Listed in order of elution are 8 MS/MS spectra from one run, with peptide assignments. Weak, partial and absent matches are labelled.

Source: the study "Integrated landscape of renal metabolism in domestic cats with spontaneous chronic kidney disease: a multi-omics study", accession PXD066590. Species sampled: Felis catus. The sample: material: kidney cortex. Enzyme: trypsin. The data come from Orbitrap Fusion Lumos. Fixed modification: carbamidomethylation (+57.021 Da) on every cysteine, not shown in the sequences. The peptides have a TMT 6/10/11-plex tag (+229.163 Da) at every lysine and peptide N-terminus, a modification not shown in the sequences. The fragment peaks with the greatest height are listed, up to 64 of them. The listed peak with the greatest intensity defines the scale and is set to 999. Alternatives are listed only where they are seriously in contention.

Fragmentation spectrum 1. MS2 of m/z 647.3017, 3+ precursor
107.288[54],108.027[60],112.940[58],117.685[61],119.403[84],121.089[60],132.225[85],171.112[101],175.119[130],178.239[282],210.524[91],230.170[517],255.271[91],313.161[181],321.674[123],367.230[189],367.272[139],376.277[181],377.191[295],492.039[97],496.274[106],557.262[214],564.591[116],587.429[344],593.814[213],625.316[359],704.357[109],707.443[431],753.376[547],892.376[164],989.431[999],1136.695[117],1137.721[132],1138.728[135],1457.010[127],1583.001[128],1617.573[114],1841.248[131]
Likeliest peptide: HEEQPTPGYDMHNR (confident)
Marked peaks:
107.288[54] <none>,108.027[60] <none>,112.940[58] <none>,117.685[61] <none>,119.403[84] <none>,121.089[60] <none>,132.225[85] <none>,171.112[101] <none>,175.119[130] <y1>,178.239[282] <none>,210.524[91] <none>,230.170[517] <cleaved tag>,255.271[91] <none>,313.161[181] <b3²⁺>,321.674[123] <none>,367.230[189] <b1>,367.272[139] <none>,376.277[181] <none>,377.191[295] <b4²⁺>,492.039[97] <none>,496.274[106] <b2>,557.262[214] <y4>,564.591[116] <none>,587.429[344] <none>,593.814[213] <none>,625.316[359] <b3>,704.357[109] <none>,707.443[431] <none>,753.376[547] <b4>,892.376[164] <y7>,989.431[999] <y8>,1136.695[117] <none>,1137.721[132] <none>,1138.728[135] <none>,1457.010[127] <none>,1583.001[128] <none>,1617.573[114] <none>,1841.248[131] <none>

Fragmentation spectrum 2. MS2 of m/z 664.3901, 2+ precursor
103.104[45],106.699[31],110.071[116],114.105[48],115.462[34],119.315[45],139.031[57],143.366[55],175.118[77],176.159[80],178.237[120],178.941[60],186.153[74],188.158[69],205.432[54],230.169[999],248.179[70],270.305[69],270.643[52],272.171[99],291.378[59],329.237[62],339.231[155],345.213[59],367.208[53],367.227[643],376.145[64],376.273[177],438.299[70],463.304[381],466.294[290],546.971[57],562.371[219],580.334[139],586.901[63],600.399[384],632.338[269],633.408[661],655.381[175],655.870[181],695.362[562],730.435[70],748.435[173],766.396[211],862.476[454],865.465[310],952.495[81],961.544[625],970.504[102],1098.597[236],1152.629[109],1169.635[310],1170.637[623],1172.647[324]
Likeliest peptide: HVNDAVSK (confident)
Marked peaks:
103.104[45] <none>,106.699[31] <none>,110.071[116] <immonium H>,114.105[48] <none>,115.462[34] <none>,119.315[45] <none>,139.031[57] <none>,143.366[55] <none>,175.118[77] <none>,176.159[80] <none>,178.237[120] <none>,178.941[60] <none>,186.153[74] <none>,188.158[69] <none>,205.432[54] <none>,230.169[999] <cleaved tag>,248.179[70] <none>,270.305[69] <none>,270.643[52] <none>,272.171[99] <none>,291.378[59] <none>,329.237[62] <none>,339.231[155] <a1>,345.213[59] <none>,367.208[53] <none>,367.227[643] <b1>,376.145[64] <none>,376.273[177] <y1>,438.299[70] <a2>,463.304[381] <y2>,466.294[290] <b2>,546.971[57] <none>,562.371[219] <y3>,580.334[139] <b3>,586.901[63] <none>,600.399[384] <none>,632.338[269] <none>,633.408[661] <y4>,655.381[175] <precursor-H2O²⁺>,655.870[181] <precursor-NH3²⁺>,695.362[562] <b4>,730.435[70] <none>,748.435[173] <y5>,766.396[211] <b5>,862.476[454] <y6>,865.465[310] <b6>,952.495[81] <b7>,961.544[625] <y7>,970.504[102] <none>,1098.597[236] <none>,1152.629[109] <none>,1169.635[310] <none>,1170.637[623] <none>,1172.647[324] <none>

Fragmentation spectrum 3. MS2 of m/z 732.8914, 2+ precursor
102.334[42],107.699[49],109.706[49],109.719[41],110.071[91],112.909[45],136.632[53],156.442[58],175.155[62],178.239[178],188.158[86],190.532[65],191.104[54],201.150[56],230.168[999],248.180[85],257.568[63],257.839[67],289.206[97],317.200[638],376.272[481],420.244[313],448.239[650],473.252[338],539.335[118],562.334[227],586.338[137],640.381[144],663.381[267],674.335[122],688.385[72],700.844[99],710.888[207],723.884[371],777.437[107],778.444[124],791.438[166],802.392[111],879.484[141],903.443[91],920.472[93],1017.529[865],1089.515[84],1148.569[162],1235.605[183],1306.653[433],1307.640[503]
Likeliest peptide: SMPEQTGEK (confident)
Marked peaks:
102.334[42] <none>,107.699[49] <none>,109.706[49] <none>,109.719[41] <none>,110.071[91] <none>,112.909[45] <none>,136.632[53] <none>,156.442[58] <none>,175.155[62] <none>,178.239[178] <none>,188.158[86] <none>,190.532[65] <none>,191.104[54] <none>,201.150[56] <none>,230.168[999] <cleaved tag>,248.180[85] <none>,257.568[63] <none>,257.839[67] <none>,289.206[97] <a1>,317.200[638] <b1>,376.272[481] <y1>,420.244[313] <a2>,448.239[650] <b2>,473.252[338] <none>,539.335[118] <none>,562.334[227] <y3>,586.338[137] <none>,640.381[144] <none>,663.381[267] <y4>,674.335[122] <b4>,688.385[72] <none>,700.844[99] <none>,710.888[207] <none>,723.884[371] <precursor-H2O²⁺>,777.437[107] <none>,778.444[124] <none>,791.438[166] <y5>,802.392[111] <b5>,879.484[141] <none>,903.443[91] <b6>,920.472[93] <y6>,1017.529[865] <y7>,1089.515[84] <b8>,1148.569[162] <y8>,1235.605[183] <none>,1306.653[433] <none>,1307.640[503] <none>

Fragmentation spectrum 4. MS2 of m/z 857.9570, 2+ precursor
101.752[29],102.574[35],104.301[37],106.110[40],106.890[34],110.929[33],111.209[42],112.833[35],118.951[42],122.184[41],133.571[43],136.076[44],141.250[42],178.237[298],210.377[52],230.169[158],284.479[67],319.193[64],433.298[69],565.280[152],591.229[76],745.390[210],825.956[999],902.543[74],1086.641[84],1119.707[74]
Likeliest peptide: GYDM(ox)TIQVEGK (probable)
Marked peaks:
101.752[29] <none>,102.574[35] <none>,104.301[37] <none>,106.110[40] <none>,106.890[34] <none>,110.929[33] <none>,111.209[42] <none>,112.833[35] <none>,118.951[42] <none>,122.184[41] <none>,133.571[43] <none>,136.076[44] <immonium Y>,141.250[42] <none>,178.237[298] <none>,210.377[52] <none>,230.169[158] <cleaved tag>,284.479[67] <none>,319.193[64] <none>,433.298[69] <y2>,565.280[152] <b3>,591.229[76] <none>,745.390[210] <none>,825.956[999] <precursor-CH4SO²⁺>,902.543[74] <y6>,1086.641[84] <y8-CH4SO>,1119.707[74] <none>

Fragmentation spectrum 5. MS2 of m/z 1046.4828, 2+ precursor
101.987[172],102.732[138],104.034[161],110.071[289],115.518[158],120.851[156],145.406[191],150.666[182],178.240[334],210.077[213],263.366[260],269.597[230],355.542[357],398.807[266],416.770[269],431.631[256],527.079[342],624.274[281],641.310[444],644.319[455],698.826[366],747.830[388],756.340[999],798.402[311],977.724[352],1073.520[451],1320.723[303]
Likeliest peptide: GENNPGFQHADDVQTSF (probable)
Marked peaks:
101.987[172] <none>,102.732[138] <none>,104.034[161] <none>,110.071[289] <immonium H>,115.518[158] <none>,120.851[156] <none>,145.406[191] <none>,150.666[182] <none>,178.240[334] <none>,210.077[213] <none>,263.366[260] <none>,269.597[230] <none>,355.542[357] <none>,398.807[266] <none>,416.770[269] <none>,431.631[256] <none>,527.079[342] <none>,624.274[281] <none>,641.310[444] <b10²⁺>,644.319[455] <b4>,698.826[366] <b11²⁺>,747.830[388] <b12-NH3²⁺>,756.340[999] <b12²⁺>,798.402[311] <none>,977.724[352] <none>,1073.520[451] <b8>,1320.723[303] <none>

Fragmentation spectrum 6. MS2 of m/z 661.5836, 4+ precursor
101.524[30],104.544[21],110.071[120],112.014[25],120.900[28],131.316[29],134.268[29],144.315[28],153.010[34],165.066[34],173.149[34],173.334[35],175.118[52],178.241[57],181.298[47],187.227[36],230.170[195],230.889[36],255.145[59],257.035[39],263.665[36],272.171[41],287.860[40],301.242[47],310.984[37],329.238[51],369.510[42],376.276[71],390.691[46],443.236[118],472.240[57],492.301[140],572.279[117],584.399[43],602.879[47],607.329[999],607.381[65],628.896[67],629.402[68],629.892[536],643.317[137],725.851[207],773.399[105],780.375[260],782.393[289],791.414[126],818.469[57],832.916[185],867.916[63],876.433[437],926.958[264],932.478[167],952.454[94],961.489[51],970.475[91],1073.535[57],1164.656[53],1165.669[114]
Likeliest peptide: VYDPSTSTLNVRWDHAEGNPR (confident)
Marked peaks:
101.524[30] <none>,104.544[21] <none>,110.071[120] <immonium H>,112.014[25] <none>,120.900[28] <none>,131.316[29] <none>,134.268[29] <none>,144.315[28] <none>,153.010[34] <none>,165.066[34] <none>,173.149[34] <none>,173.334[35] <none>,175.118[52] <y1>,178.241[57] <none>,181.298[47] <none>,187.227[36] <none>,230.170[195] <cleaved tag>,230.889[36] <none>,255.145[59] <y2-NH3>,257.035[39] <none>,263.665[36] <none>,272.171[41] <y2>,287.860[40] <none>,301.242[47] <a1>,310.984[37] <none>,329.238[51] <b1>,369.510[42] <none>,376.276[71] <none>,390.691[46] <y7²⁺>,443.236[118] <y4>,472.240[57] <none>,492.301[140] <b2>,572.279[117] <y5>,584.399[43] <none>,602.879[47] <none>,607.329[999] <b3>,607.381[65] <none>,628.896[67] <none>,629.402[68] <none>,629.892[536] <none>,643.317[137] <y6>,725.851[207] <y12²⁺>,773.399[105] <b5-H2O>,780.375[260] <y7>,782.393[289] <y13²⁺>,791.414[126] <b5>,818.469[57] <none>,832.916[185] <y14²⁺>,867.916[63] <y15-NH3²⁺>,876.433[437] <y15²⁺>,926.958[264] <y16²⁺>,932.478[167] <b14²⁺>,952.454[94] <none>,961.489[51] <b7-H2O>,970.475[91] <y17²⁺>,1073.535[57] <none>,1164.656[53] <none>,1165.669[114] <none>

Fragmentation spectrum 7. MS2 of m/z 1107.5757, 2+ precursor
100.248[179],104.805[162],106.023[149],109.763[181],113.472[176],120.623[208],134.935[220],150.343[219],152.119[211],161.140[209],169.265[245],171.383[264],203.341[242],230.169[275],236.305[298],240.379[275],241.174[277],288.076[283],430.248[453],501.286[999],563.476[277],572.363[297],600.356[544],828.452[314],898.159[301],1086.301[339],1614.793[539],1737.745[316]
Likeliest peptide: AEAVPLSTSADDTPEVLNR (possible)
Marked peaks:
100.248[179] <none>,104.805[162] <none>,106.023[149] <none>,109.763[181] <none>,113.472[176] <none>,120.623[208] <none>,134.935[220] <none>,150.343[219] <none>,152.119[211] <none>,161.140[209] <none>,169.265[245] <none>,171.383[264] <none>,203.341[242] <none>,230.169[275] <cleaved tag>,236.305[298] <none>,240.379[275] <none>,241.174[277] <none>,288.076[283] <none>,430.248[453] <b2>,501.286[999] <b3>,563.476[277] <none>,572.363[297] <a4>,600.356[544] <b4>,828.452[314] <y7>,898.159[301] <none>,1086.301[339] <none>,1614.793[539] <y15>,1737.745[316] <none>

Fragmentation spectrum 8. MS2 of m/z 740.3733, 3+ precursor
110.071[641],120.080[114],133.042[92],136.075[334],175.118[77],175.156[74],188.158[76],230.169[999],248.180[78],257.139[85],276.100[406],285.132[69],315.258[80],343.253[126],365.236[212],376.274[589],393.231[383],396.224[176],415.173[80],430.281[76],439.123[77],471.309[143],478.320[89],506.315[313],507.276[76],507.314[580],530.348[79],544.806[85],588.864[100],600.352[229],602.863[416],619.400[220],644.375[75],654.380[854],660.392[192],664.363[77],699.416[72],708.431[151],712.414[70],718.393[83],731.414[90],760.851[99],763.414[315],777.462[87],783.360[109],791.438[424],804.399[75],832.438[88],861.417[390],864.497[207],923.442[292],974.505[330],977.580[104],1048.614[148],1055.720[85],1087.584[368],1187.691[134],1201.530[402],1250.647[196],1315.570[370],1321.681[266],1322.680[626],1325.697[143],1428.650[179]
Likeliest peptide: IQEYCYDNIHFMK (confident)
Marked peaks:
110.071[641] <immonium H>,120.080[114] <immonium F>,133.042[92] <immonium C(cam)>,136.075[334] <immonium Y>,175.118[77] <none>,175.156[74] <none>,188.158[76] <none>,230.169[999] <cleaved tag>,248.180[78] <none>,257.139[85] <internal HF-CO>,276.100[406] <none>,285.132[69] <internal HF>,315.258[80] <a1>,343.253[126] <b1>,365.236[212] <none>,376.274[589] <y1>,393.231[383] <none>,396.224[176] <y4²⁺>,415.173[80] <none>,430.281[76] <none>,439.123[77] <internal CYD>,471.309[143] <b2>,478.320[89] <none>,506.315[313] <none>,507.276[76] <none>,507.314[580] <y2>,530.348[79] <none>,544.806[85] <none>,588.864[100] <none>,600.352[229] <b3>,602.863[416] <none>,619.400[220] <none>,644.375[75] <none>,654.380[854] <y3>,660.392[192] <none>,664.363[77] <none>,699.416[72] <none>,708.431[151] <none>,712.414[70] <none>,718.393[83] <none>,731.414[90] <none>,760.851[99] <none>,763.414[315] <b4>,777.462[87] <none>,783.360[109] <b10²⁺>,791.438[424] <y4>,804.399[75] <none>,832.438[88] <none>,861.417[390] <none>,864.497[207] <none>,923.442[292] <b5>,974.505[330] <none>,977.580[104] <none>,1048.614[148] <none>,1055.720[85] <none>,1087.584[368] <none>,1187.691[134] <none>,1201.530[402] <b7>,1250.647[196] <none>,1315.570[370] <b8>,1321.681[266] <none>,1322.680[626] <none>,1325.697[143] <none>,1428.650[179] <b9>